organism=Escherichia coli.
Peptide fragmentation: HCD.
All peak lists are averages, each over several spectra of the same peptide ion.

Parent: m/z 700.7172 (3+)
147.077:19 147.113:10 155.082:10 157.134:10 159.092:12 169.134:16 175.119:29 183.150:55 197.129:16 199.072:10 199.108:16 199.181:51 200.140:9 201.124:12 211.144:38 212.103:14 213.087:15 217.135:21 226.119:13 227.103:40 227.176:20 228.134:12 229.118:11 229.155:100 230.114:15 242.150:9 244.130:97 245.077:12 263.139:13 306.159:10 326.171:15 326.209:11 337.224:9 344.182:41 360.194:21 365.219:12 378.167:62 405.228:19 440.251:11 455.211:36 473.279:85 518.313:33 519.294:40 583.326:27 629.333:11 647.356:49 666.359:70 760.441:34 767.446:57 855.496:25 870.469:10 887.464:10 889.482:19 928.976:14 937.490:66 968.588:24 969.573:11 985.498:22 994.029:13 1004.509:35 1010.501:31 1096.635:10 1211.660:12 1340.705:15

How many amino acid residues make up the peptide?
The peptide is 17 residues long.

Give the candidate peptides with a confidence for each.
LLTLREELQDELEIVMR (99%)

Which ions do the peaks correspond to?
175.119 y_1
199.181 a_2
227.176 b_2
306.159 y_2
405.228 y_3
518.313 y_4
647.356 y_5
760.441 y_6
855.496 b_7
889.482 y_7
928.976 y_15-NH3 2+
937.490 y_15 2+
968.588 b_8
994.029 y_16 2+
1004.509 y_8
1096.635 b_9
1211.660 b_10
1340.705 b_11

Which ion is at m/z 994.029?
It is y_16 2+ at m/z 994.029: the last 16 residues (LTLREELQDELEIVMR), charge 2+.

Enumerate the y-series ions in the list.
y1, y2, y3, y4, y5, y6, y7, y8, y15 and y16.